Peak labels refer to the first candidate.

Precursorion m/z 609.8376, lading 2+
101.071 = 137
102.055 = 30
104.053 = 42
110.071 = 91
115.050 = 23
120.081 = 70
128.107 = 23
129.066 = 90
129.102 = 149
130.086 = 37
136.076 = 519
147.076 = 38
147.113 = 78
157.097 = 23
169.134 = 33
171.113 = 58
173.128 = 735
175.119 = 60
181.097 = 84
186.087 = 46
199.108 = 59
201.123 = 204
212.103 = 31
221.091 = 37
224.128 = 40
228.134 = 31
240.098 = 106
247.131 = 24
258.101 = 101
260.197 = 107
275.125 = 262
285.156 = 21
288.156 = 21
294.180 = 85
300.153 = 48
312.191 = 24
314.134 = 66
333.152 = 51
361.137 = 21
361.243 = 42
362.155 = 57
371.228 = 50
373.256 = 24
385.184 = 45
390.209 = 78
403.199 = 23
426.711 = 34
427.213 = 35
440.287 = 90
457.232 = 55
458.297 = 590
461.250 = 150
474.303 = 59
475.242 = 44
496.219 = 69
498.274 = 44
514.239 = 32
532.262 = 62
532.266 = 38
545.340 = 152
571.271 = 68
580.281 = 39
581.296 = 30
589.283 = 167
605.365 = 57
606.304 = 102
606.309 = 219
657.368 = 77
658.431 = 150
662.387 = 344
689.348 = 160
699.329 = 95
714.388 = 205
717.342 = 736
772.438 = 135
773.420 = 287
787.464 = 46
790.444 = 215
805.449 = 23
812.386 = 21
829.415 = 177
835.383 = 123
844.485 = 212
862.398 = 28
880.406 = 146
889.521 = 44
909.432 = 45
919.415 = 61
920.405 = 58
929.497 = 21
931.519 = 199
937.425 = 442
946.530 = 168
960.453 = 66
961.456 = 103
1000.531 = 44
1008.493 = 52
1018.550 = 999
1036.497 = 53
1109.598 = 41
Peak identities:
| m/z | ion |
|---|---|
| 102.06 | immonium E |
| 173.13 | a2+ |
| 175.12 | y1+ |
| 201.12 | b2+ |
| 288.16 | b3+ |
| 300.15 | int GEL |
| 361.14 | int SSGE |
| 371.23 | int ATVV |
| 373.26 | y3+ |
| 474.30 | y4+ |
| 545.34 | y5+ |
| 787.46 | y7+ |
| 844.49 | y8+ |
| 931.52 | y9+ |
| 1018.55 | y10+ |
Leading candidate: TVSSGELATVVR (prob. 99%)
Error: -0.8 ppm
Share of listed intensity explained: 24%
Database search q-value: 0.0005
Precursor neutral mass: 1217.661 Da
Stretches of unproven order: T1-V2, E6-L7

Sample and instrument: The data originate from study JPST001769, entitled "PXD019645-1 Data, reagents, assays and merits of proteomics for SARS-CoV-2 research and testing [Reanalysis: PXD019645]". The digest was prepared with trypsin. MS/MS acquired on Orbitrap Fusion Lumos.